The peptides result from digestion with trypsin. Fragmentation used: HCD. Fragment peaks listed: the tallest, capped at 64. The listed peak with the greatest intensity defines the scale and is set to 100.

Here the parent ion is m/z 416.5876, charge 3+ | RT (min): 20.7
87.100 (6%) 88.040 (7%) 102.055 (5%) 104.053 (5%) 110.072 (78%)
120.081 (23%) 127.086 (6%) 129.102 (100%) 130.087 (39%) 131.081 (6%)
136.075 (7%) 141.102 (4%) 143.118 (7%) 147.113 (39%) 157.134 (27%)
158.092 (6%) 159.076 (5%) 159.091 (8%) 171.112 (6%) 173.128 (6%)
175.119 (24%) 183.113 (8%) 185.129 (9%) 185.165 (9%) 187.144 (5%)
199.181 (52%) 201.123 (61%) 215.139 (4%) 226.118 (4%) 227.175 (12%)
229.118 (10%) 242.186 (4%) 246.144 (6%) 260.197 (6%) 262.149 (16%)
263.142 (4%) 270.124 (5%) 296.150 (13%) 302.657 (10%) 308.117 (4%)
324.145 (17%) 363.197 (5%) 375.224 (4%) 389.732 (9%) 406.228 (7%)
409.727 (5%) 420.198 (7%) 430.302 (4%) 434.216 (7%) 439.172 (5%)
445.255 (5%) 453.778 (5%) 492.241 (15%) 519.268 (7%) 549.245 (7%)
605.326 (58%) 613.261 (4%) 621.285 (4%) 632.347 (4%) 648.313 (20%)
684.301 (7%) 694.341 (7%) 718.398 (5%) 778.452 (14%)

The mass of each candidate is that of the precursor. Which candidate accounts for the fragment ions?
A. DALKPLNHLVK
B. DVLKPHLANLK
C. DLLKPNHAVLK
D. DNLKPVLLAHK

C, DLLKPNHAVLK.

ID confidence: almost certain
Ion assignments:
147.11 → y1
260.20 → y2
430.30 → y4
778.45 → y7
389.73 → y7^2
453.78 → y8^2
229.12 → b2
409.73 → b7^2
129.10 → y1-H2O
130.09 → y1-NH3
242.19 → y2-H2O
88.04 → a1
201.12 → a2
420.20 → int(PNHA)
519.27 → int(PNHAV)
632.35 → int(PNHAVL)
110.07 → imm(H)